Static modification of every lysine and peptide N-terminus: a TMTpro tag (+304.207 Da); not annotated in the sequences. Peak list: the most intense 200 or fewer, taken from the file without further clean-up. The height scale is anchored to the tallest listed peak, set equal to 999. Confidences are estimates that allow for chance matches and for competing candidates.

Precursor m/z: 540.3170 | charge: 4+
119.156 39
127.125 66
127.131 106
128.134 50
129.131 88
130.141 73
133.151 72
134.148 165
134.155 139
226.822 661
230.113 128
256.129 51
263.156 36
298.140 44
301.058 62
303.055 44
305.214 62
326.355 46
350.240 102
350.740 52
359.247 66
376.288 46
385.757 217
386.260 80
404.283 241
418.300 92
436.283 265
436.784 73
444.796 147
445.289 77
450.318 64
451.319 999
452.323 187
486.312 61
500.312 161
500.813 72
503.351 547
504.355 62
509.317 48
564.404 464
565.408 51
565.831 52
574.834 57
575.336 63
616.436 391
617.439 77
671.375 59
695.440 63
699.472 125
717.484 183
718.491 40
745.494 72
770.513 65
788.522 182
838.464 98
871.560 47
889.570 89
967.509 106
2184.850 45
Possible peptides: {"VVITATQMLDSMIK": "confident"}
Elemental formula: C83[13C]14H170N18[15N]4O27S2 | Monoisotopic mass: 2157.2398 Da | Mass error: -0.4 ppm | Share of listed intensity explained: 61% | Bond coverage: 9 of 13 | Neutral mass: 2157.239 Da
Marked peaks:
mz,ion
127.125,reporter ion
127.131,reporter ion
128.134,reporter ion
129.131,reporter ion
130.141,reporter ion
133.151,reporter ion
134.148,reporter ion
134.155,reporter ion
230.113,internal TQ
305.214,intact tag
376.288,a1+
404.283,b1+
451.319,y1+
452.323,y1+ M+1
503.351,b2+
504.355,b2+ M+1
564.404,y2+
565.408,y2+ M+1
616.436,b3+
617.439,b3+ M+1
695.440,y3+
699.472,b4-H2O+
717.484,b4+
718.491,b4+ M+1
770.513,b5-H2O+
788.522,b5+
871.560,b6-H2O+
889.570,b6+

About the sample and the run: Digestion was done with trypsin. These spectra were measured on Orbitrap Fusion Lumos.